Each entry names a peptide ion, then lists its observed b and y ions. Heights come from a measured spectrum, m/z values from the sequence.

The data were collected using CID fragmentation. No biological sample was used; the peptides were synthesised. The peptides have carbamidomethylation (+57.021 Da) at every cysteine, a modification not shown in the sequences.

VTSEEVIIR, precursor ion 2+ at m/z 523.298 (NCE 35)
175.119 6 y1
201.123 21 b2
288.155 16 b3
288.203 16 y2
315.203 1 y5(2+)
401.287 21 y3
417.198 4 b4
423.240 10 y7(2+)
473.764 8 y8(2+)
500.355 17 y4
546.241 5 b5
629.398 19 y5
645.309 8 b6
758.393 18 b7
758.441 18 y6
845.473 100 y7
871.477 7 b8
946.520 8 y8

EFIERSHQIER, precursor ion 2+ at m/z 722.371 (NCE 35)
277.118 4 b2
304.162 4 y2
338.177 1 b5(2+)
341.685 1 y5(2+)
385.201 1 y6(2+)
390.202 1 b3
417.246 5 y3
450.222 3 b7(2+)
463.252 47 y7(2+)
514.251 17 b8(2+)
519.245 4 b4
527.773 4 y8(2+)
545.304 9 y4
570.793 5 b9(2+)
584.315 4 y9(2+)
635.315 11 b10(2+)
657.849 100 y10(2+)
675.346 14 b5
682.363 17 y5
762.378 4 b6
769.395 32 y6
899.437 12 b7
925.496 1 y7
1027.496 8 b8
1054.539 1 y8
1140.580 9 b9
1167.623 1 y9
1269.622 38 b10
1314.691 1 y10

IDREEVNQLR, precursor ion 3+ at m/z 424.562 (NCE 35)
175.119 10 y1
193.113 1 b3(2+)
208.634 2 y3(2+)
229.118 8 b2
257.635 6 b4(2+)
265.656 21 y4(2+)
288.203 27 y2
315.190 16 y5(2+)
322.156 11 b5(2+)
371.690 37 b6(2+)
379.711 2 y6(2+)
385.219 3 b3
416.262 50 y3
428.712 1 b7(2+)
444.233 1 y7(2+)
492.741 10 b8(2+)
514.262 18 b4
522.283 33 y8(2+)
530.305 100 y4
579.797 53 y9(2+)
629.373 26 y5
643.305 31 b5
742.373 21 b6
758.416 2 y6
856.416 1 b7
887.458 1 y7

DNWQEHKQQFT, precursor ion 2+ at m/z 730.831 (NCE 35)
230.077 4 b2
267.134 3 y2
326.177 1 y5(2+)
395.193 3 y3
405.662 1 b6(2+)
416.156 8 b3
469.709 1 b7(2+)
523.251 6 y4
523.257 6 y8(2+)
533.739 7 b8(2+)
544.215 4 b4
597.768 25 b9(2+)
616.296 27 y9(2+)
651.346 23 y5
671.302 100 b10(2+)
673.258 79 b5
673.318 79 y10(2+)
788.405 23 y6
810.317 21 b6
917.448 13 y7
938.411 19 b7
1045.506 5 y8
1066.470 11 b8
1194.529 6 b9
1231.585 1 y9
1341.597 1 b10

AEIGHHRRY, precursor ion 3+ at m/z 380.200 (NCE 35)
201.087 19 b2
316.175 5 y4(2+)
338.182 1 y2
371.193 10 b4
413.215 34 y6(2+)
469.757 100 y7(2+)
508.251 1 b5
534.278 15 y8(2+)
631.342 1 y4

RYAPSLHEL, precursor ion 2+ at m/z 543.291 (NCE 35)
256.147 1 y4(2+)
261.145 1 y2
288.150 1 b5(2+)
320.172 1 b2
348.190 1 y6(2+)
383.708 1 y7(2+)
391.209 5 b3
398.203 9 y3
413.222 53 b7(2+)
465.240 1 y8(2+)
477.743 100 b8(2+)
488.262 1 b4
511.287 1 y4
575.294 3 b5
598.320 1 y5
688.378 45 b6
695.372 3 y6
766.409 1 y7
825.437 12 b7
929.473 1 y8
954.479 1 b8

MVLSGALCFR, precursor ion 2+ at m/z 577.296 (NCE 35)
175.119 2 y1
231.116 32 b2
322.187 10 y2
344.200 21 b3
362.184 1 y6(2+)
405.700 1 y7(2+)
431.232 17 b4
462.242 59 y8(2+)
482.218 32 y3
488.254 7 b5
511.776 64 y9(2+)
559.291 35 b6
595.302 35 y4
666.339 16 y5
672.375 18 b7
723.361 62 y6
810.393 84 y7
832.406 8 b8
923.477 100 y8
979.474 6 b9
1022.545 7 y9

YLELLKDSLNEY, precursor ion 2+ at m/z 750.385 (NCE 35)
277.155 22 b2
311.124 7 y2
406.197 26 b3
425.167 14 y3
438.247 1 b7(2+)
491.248 6 y8(2+)
519.281 30 b4
538.251 7 y4
538.305 7 b9(2+)
595.327 14 b10(2+)
612.311 4 y10(2+)
625.283 4 y5
632.365 46 b5
659.848 100 b11(2+)
668.853 5 y11(2+)
740.310 5 y6
760.460 3 b6
868.405 63 y7
875.487 10 b7
962.519 17 b8
981.489 38 y8
1075.603 40 b9
1094.573 23 y9
1189.646 35 b10
1223.615 27 y10
1318.689 9 b11
1336.699 1 y11

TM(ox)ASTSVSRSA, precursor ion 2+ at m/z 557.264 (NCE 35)
177.087 3 y2
249.090 28 b2
260.148 1 y5(2+)
320.127 30 b3
333.188 15 y3
407.159 18 b4
420.220 70 y4
433.222 2 y9(2+)
469.224 62 b9(2+)
506.740 7 y10(2+)
508.207 11 b5
512.740 74 b10(2+)
519.289 22 y5
595.239 5 b6
606.321 50 y6
694.308 13 b7
707.368 35 y7
781.340 4 b8
794.400 52 y8
865.437 100 y9
937.441 7 b9